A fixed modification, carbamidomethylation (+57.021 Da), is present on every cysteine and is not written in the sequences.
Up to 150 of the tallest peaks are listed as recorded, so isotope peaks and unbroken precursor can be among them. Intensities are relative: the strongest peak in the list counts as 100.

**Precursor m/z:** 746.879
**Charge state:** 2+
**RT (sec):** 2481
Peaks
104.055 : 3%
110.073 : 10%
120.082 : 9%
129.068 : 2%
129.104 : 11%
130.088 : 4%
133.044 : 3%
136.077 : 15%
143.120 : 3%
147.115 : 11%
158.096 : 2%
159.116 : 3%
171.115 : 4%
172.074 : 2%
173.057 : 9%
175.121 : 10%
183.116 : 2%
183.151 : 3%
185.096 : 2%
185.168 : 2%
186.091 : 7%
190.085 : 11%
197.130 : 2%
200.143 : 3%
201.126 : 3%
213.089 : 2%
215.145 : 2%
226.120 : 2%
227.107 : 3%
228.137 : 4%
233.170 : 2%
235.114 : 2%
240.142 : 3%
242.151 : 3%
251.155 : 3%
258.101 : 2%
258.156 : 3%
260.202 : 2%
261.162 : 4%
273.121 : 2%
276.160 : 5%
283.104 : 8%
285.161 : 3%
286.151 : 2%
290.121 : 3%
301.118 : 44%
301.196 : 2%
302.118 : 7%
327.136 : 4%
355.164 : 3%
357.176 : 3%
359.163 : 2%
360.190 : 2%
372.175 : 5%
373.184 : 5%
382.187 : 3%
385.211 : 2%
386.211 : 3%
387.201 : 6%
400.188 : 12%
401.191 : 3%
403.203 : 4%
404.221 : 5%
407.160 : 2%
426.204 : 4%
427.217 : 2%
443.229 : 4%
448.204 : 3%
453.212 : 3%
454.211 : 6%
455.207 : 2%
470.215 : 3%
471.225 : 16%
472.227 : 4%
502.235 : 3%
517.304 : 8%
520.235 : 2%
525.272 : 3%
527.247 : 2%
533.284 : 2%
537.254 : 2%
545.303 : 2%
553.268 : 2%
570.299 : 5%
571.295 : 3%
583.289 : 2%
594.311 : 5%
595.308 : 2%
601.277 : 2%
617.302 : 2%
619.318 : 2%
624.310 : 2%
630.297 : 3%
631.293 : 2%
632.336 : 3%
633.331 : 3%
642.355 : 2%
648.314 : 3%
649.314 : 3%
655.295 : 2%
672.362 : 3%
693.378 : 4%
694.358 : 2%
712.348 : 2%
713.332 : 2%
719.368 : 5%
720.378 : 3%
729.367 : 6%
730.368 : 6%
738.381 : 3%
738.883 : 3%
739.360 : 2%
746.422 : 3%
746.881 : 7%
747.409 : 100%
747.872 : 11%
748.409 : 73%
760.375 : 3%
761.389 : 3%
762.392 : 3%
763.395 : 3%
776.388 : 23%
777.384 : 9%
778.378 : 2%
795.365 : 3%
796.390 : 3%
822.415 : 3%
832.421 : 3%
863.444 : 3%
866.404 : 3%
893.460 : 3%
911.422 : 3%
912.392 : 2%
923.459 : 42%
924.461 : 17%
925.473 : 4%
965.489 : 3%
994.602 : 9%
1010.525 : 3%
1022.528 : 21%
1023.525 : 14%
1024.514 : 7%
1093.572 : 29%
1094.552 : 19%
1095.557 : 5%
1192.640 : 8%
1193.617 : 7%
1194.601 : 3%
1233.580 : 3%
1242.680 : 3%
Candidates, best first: {"DGQVAVFGSDLQEK": "99%"}
Modifications: none
Elemental formula: C64H101N17O24
Explained intensity: 41%
Cleavages seen: 12 of 13
Organism: Homo sapiens
Termini: one end was not made by the enzyme
Identified fragments: 301.12 -> b3, 923.46 -> y8, 1093.57 -> y10, 776.39 -> y7, 1022.53 -> y9, 924.46 -> y8 iso1, 471.23 -> b5, 1023.53 -> y9 iso1, 400.19 -> b4, 129.10 -> y1-H2O, 147.12 -> y1, 173.06 -> b2, 777.38 -> y7 iso1, 120.08 -> immonium F, 517.30 -> y4, 1192.64 -> y11, 283.10 -> b3-H2O, 746.88 -> prec^2+, 302.12 -> b3 iso1, 186.09 -> int GQ, 276.16 -> y2, 719.37 -> y6, 404.22 -> y3, 570.30 -> b6, 171.12 -> int VA, 228.14 -> int QV, 130.09 -> y1-NH3, 443.23 -> a5, 472.23 -> b5 iso1, 386.21 -> y3-H2O, 143.12 -> int VA-CO, 632.34 -> y5, 285.16 -> int GQV, 401.19 -> b4 iso1, 200.14 -> int QV-CO, 453.21 -> b5-H2O, 158.10 -> int GQ-CO, 553.27 -> b6-NH3, 407.16 -> int FGSD, 273.12 -> a3

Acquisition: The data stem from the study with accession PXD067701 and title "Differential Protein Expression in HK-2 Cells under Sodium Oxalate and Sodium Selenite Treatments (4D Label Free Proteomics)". This one is from Homo sapiens. Recorded for this sample: strain: HK-2; material: cells. Peptides were produced with trypsin as the protease. Fragment spectra were generated by HCD and measured on Q Exactive.